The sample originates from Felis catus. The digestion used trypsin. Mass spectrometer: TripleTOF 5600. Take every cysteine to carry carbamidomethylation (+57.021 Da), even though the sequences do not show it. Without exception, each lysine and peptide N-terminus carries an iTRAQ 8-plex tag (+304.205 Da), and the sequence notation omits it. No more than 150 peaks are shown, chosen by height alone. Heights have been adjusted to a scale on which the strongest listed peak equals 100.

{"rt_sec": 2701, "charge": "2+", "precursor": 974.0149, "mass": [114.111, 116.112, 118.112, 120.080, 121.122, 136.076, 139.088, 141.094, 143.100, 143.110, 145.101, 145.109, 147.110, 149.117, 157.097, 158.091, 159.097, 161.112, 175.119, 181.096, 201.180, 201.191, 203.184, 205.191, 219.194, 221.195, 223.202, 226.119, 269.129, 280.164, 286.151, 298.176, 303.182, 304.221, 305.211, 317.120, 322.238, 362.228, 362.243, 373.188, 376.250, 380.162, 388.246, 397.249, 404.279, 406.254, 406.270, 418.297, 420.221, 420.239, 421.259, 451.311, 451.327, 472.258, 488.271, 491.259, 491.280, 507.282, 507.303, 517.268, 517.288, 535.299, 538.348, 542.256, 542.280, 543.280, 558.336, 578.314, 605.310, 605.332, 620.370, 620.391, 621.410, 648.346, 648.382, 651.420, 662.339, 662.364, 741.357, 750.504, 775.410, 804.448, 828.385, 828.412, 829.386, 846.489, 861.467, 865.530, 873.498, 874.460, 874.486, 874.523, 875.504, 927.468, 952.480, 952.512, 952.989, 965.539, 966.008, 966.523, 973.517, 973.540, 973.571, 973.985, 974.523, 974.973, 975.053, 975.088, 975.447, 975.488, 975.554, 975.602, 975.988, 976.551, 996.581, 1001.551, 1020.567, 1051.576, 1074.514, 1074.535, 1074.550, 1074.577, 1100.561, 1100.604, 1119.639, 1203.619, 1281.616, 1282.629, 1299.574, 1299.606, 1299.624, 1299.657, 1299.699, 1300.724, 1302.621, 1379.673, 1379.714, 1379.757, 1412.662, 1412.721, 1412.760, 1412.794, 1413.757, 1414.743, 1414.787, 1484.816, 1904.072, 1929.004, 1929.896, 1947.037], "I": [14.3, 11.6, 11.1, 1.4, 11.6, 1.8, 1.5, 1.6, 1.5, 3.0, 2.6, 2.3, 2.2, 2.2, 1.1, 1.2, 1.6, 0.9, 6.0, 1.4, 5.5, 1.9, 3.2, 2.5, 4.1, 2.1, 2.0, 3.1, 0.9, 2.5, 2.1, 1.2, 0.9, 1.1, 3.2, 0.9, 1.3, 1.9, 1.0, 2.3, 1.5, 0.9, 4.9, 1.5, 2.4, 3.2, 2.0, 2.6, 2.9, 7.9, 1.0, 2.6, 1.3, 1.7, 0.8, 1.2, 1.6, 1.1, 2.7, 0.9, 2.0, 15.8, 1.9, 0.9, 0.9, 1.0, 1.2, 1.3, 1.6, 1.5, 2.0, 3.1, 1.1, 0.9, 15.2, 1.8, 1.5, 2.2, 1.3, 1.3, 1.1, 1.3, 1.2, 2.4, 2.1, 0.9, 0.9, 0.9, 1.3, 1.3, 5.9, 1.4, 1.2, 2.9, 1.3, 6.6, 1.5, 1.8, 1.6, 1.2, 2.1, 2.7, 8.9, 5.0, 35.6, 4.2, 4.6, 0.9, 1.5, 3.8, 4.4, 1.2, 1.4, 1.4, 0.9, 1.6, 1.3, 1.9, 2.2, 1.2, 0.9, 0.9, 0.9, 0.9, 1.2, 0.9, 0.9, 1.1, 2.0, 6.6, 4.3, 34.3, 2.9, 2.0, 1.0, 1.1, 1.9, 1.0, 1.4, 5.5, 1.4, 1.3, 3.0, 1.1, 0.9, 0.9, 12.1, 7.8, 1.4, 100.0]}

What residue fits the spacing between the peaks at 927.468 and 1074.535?
Here the gap is 147.067, a match for phenylalanine (F) with its residue mass of 147.068.

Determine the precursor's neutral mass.
By the relation M = (m/z − 1.00728) × 2, M is 1946.015 Da.

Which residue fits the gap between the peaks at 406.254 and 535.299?
The residue matching the gap of 129.045 is glutamate (E), residue mass 129.043.

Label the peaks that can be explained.
175.119: y1 +R; 303.182: y2 +Q; 578.314: y4 +FQ; 741.357: y5 +Y; 828.412: y6 +S; 927.468: y7 +V; 1074.535: y8 +F; 1299.657: y10 +PQ; 1412.721: y11 +L; 406.254: b1 +T; 535.299: b2 +E; 648.382: b3 +L; 873.498: b5 +PQ; 1020.567: b6 +F; 1119.639: b7 +V; 158.091: y1-17; 286.151: y2-17; 1281.616: y10-18; 1282.629: y10-17; 517.288: b2-18; 507.303: a2; 620.391: a3; 1947.037: precursor; 373.188: int. PQF; 472.258: int. PQFV; 136.076: Y immonium; 305.211: whole tag; 114.111: reporter; 116.112: reporter; 118.112: reporter; 121.122: reporter

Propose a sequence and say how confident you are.
TELPQFVSYFQQR
Confidence: 0.99
Alternative assignments: -